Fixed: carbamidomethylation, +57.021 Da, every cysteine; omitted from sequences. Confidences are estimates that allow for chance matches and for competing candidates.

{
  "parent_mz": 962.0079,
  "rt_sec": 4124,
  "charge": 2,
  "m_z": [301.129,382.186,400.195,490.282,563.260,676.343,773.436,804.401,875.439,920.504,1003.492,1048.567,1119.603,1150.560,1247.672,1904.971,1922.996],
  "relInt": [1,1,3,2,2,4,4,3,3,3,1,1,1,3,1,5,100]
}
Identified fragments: b2+ = 301.129, b3-H2O+ = 382.186, b3+ = 400.195, y4+ = 490.282, b4+ = 563.260, b5+ = 676.343, y7+ = 773.436, b6+ = 804.401, b7+ = 875.439, y8+ = 920.504, b8+ = 1003.492, y9+ = 1048.567, y10+ = 1119.603, b9+ = 1150.560, y11+ = 1247.672, parent+ = 1922.996
Likeliest peptide: HYVYLQAQFPSVTLEK - 0.99
Theoretical neutral mass: 1921.9938 Da
Mass error: +3.9 ppm
Bonds covered: 9 of 15
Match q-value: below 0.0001
Measured neutral mass: 1922.001 Da

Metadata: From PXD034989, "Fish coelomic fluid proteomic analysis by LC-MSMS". Digestion enzyme: trypsin. Instrument: timsTOF Pro.